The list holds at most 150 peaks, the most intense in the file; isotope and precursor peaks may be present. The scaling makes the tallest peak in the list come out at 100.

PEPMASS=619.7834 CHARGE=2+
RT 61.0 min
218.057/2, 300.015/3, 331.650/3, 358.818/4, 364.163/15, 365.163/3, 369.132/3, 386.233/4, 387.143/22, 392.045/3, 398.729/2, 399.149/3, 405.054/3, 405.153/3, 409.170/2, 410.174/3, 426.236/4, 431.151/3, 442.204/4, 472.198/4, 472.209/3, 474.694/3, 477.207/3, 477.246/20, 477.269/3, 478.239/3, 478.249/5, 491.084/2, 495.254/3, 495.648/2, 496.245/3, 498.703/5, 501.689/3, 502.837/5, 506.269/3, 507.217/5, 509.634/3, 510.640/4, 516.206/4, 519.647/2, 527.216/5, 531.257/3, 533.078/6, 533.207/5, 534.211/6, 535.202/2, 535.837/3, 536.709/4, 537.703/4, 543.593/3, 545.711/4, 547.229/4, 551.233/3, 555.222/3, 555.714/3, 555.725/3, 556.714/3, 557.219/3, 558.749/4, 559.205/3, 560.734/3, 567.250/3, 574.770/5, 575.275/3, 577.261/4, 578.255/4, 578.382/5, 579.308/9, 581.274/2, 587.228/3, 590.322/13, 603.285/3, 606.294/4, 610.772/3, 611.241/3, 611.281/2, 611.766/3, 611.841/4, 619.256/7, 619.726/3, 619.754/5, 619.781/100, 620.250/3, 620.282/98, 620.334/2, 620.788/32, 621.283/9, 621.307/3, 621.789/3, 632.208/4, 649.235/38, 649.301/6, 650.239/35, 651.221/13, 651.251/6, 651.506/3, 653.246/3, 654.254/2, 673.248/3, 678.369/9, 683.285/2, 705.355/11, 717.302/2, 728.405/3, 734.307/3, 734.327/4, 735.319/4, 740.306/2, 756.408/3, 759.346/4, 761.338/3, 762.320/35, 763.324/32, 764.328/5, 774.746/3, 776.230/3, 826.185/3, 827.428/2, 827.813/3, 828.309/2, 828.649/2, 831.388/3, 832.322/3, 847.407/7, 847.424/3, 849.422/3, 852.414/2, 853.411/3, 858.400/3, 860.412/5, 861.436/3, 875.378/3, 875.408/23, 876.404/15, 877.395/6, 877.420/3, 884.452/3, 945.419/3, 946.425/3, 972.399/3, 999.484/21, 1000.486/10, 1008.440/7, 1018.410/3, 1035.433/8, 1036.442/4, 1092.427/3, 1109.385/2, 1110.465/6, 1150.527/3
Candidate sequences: unknown
Precursor neutral mass: 1237.552 Da

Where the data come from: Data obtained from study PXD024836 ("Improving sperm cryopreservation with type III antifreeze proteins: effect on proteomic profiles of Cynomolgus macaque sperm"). Sample details: organism: Macaca fascicularis; material: sperm. enzyme=trypsin. The instrument used was timsTOF Pro.